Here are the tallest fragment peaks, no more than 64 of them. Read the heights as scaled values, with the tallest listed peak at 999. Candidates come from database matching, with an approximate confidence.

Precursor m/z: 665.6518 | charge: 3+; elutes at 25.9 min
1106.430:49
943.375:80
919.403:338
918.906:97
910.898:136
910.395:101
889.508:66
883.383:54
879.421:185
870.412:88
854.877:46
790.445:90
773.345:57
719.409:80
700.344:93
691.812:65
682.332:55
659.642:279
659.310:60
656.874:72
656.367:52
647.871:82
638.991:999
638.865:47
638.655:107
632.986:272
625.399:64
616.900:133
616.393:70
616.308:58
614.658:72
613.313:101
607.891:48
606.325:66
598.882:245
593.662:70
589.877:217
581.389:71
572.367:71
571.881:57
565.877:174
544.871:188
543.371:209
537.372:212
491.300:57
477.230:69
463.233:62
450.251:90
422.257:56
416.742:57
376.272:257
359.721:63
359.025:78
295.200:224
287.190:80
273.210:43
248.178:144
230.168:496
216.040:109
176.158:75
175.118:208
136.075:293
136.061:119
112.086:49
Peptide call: [TMT6plex]-GYYSY[Phospho]YGNEGK[TMT6plex]R
P(correct): 85%
Also possible: [TMT6plex]-GYYSYY[Phospho]GNEGK[TMT6plex]R, 10%
Too few site-determining ions to place the modification firmly.
Modifications: a TMT 6/10/11-plex tag on the N-terminus, phosphorylation on Y5 and a TMT 6/10/11-plex tag on K11 | Theoretical neutral mass: 1993.9341 Da | Bond coverage: 10 of 11 | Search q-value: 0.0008 | Protein: non-specific protein-tyrosine kinase (CA_C3040, Q97ER8) | Organism: Clostridium acetobutylicum
Annotation under the best match:
m/z 112.09: imm. R-NH3
m/z 136.08: imm. Y
m/z 175.12: y1
m/z 216.04: imm. Y(ph)
m/z 230.17: cleaved tag
m/z 287.19: b1
m/z 295.20: y3++
m/z 359.72: y4++
m/z 416.74: y5++
m/z 422.26: a2
m/z 450.25: b2
m/z 572.37: y3-NH3
m/z 613.31: b3
m/z 632.99: prec-H3PO4+++
m/z 659.64: prec-H2O+++
m/z 682.33: b4-H2O
m/z 691.81: y9++
m/z 700.34: b4
m/z 773.35: y10++
m/z 854.88: y11++
m/z 943.38: b5
m/z 1106.43: b6

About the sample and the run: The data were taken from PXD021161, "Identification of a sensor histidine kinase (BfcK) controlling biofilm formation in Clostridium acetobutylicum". The sample was taken from Clostridium acetobutylicum. Sample conditions: medium: P2 fermentation medium. Digestion enzyme: trypsin. The spectra come from Q Exactive, and fragmentation was by HCD.